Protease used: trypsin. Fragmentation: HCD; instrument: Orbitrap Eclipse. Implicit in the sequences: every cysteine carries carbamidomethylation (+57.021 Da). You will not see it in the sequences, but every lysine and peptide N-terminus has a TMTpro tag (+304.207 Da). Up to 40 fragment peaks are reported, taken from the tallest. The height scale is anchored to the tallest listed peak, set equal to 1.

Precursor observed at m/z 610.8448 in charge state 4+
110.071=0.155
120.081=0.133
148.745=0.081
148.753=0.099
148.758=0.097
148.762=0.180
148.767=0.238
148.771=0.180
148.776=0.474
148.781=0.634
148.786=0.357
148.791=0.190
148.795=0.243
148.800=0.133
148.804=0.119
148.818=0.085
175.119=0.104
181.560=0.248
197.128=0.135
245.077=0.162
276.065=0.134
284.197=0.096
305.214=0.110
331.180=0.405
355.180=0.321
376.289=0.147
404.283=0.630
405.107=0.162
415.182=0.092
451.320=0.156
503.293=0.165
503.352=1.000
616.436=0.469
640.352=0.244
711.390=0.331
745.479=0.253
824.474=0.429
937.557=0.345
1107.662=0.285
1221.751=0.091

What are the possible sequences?
VVIEACDELGIILAHTNLR
Assignment confidence: 0.99

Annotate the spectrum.
110.071 -> imm. H, 175.119 -> y1, 245.077 -> int DE, 276.065 -> int CD, 284.197 -> int LGI, 305.214 -> whole tag, 376.289 -> a1, 404.283 -> b1, 405.107 -> int CDE, 415.182 -> int DELG, 503.293 -> y4, 503.352 -> b2, 616.436 -> b3, 640.352 -> y5, 711.390 -> y6, 745.479 -> b4, 824.474 -> y7, 937.557 -> y8, 1107.662 -> y10

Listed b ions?
b1, b2, b3 and b4.

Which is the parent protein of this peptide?
Bifunctional purine biosynthesis protein ATIC (ATIC, P31939), residues 570 to 588.